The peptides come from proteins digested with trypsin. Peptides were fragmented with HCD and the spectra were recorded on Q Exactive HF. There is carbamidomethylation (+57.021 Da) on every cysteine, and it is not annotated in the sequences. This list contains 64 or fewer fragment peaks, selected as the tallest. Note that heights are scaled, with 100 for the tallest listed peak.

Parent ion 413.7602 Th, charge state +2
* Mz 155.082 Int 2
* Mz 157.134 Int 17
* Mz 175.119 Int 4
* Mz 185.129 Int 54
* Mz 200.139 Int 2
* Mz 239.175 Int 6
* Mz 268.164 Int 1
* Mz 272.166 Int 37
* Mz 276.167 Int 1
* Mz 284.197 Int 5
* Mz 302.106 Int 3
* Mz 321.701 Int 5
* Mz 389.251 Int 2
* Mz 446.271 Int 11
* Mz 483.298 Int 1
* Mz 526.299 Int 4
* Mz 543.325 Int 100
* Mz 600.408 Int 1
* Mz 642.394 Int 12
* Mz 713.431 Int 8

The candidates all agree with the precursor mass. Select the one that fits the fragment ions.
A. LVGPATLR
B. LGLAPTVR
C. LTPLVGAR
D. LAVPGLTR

D, which is LAVPGLTR. Matched fragment ions of the b and y series: 3 for A, 5 for B, 2 for C and 11 for D.

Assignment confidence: secure, 99%
Fragment assignments:
ion	m/z
internal PG	155.082
a2	157.134
y1	175.119
b2	185.129
internal AVP	268.164
y5(2+)	272.166
y2	276.167
b3	284.197
y6(2+)	321.701
y3	389.251
y4	446.271
y5-17	526.299
y5	543.325
y6	642.394
y7	713.431